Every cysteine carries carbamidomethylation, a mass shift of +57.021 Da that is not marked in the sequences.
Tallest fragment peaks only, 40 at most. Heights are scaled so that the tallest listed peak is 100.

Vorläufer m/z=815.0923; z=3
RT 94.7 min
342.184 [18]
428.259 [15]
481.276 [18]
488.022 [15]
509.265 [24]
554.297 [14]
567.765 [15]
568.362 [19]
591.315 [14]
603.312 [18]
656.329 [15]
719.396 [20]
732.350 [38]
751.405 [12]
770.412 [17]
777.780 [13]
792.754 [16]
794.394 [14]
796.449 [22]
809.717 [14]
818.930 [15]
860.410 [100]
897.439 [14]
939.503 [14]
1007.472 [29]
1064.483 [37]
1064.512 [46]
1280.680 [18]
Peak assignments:
509.27: b6-NH3
603.31: y5
732.35: y6
751.41: b8-NH3
860.41: y8
939.50: b10
1007.47: y9
1064.51: y10
1280.68: b13
ID: NLGGIALENGLEVVGFGAEEEGLR [fairly confident]
Modified residues: none
Chemical formula: C106H171N29O37
Theoretical neutral mass: 2442.2391 Da
Error: +6.5 ppm
Cleavages seen: 7 of 23
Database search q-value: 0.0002
Observed mass: 2442.255 Da
Residues whose order the peaks leave open: N1-G10, L11-V13, G17-A18, E20-R24

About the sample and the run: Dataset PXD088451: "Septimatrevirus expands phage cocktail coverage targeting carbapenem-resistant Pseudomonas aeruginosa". The peptides result from digestion with trypsin. Instrument: timsTOF HT.